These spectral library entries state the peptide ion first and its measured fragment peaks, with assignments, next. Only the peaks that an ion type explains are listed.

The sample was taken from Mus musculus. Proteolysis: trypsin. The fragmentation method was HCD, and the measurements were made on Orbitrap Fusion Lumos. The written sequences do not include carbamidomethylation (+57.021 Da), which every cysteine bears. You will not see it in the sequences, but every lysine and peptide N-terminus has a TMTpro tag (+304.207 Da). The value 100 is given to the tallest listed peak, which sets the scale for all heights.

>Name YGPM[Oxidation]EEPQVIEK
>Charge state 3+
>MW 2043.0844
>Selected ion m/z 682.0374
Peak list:
102.055; 7 [E immonium] | 198.124; 15 [int PQ-CO] | 226.119; 100 [int PQ] | 259.093; 9 [int EE] | 305.215; 15 [tag ion] | 325.188; 38 [int PQV]
374.139; 7 [int PM[Oxidation]E] | 440.284; 11 [a1] | 451.321; 65 [y1] | 468.279; 45 [b1] | 500.805; 7 [y6-NH3(2+)] | 509.318; 9 [y6(2+)]
525.300; 82 [b2] | 562.353; 14 [y2-H2O] | 580.364; 97 [y2] | 693.448; 97 [y3] | 705.392; 12 [b4-CH4SO] | 769.389; 38 [b4]
792.517; 45 [y4] | 834.434; 18 [b5-CH4SO] | 898.432; 27 [b5] | 903.549; 6 [y5-NH3] | 963.477; 44 [b6-CH4SO] | 999.481; 13 [a6]
1017.629; 21 [y6] | 1027.475; 88 [b6]
END
Confidence in the match: confident

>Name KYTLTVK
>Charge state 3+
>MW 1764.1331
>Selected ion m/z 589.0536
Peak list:
305.215; 47 [tag ion] | 369.263; 23 [b1(2+)] | 450.796; 12 [b2(2+)] | 451.321; 100 [y1] | 501.319; 28 [b3(2+)] | 550.390; 26 [y2]
557.860; 19 [b4(2+)] | 599.380; 13 [b5-H2O(2+)] | 608.385; 33 [b5(2+)] | 651.438; 40 [y3] | 657.918; 14 [b6(2+)] | 764.524; 18 [y4]
865.572; 18 [y5] | 1028.635; 26 [y6]
END
Confidence in the match: confident

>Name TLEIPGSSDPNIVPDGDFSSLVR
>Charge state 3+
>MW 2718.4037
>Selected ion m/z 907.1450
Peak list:
120.081; 3 [F immonium] | 155.081; 4 [int PG] | 175.119; 14 [y1] | 184.108; 8 [int PN-CO] | 212.103; 46 [int PN] | 213.087; 6 [int DP]
242.113; 6 [int PGS] | 325.187; 19 [int PNI] | 385.134; 6 [int PDGD] | 406.263; 10 [b1] | 440.215; 4 [int DPNI] | 444.172; 32 [int PGSSD]
519.346; 8 [b2] | 546.769; 6 [y10(2+)] | 620.394; 6 [a3] | 648.389; 87 [b3] | 708.404; 33 [y6] | 733.478; 11 [a4]
761.473; 99 [b4] | 880.453; 37 [y8] | 915.547; 5 [b6] | 995.480; 11 [y9] | 1002.577; 5 [b7] | 1075.511; 6 [y10-NH3]
1092.532; 100 [y10] | 1191.603; 19 [y11] | 1204.638; 32 [b9] | 1515.781; 4 [y14] | 1516.784; 5 [y14 M+1]
END
Confidence in the match: confident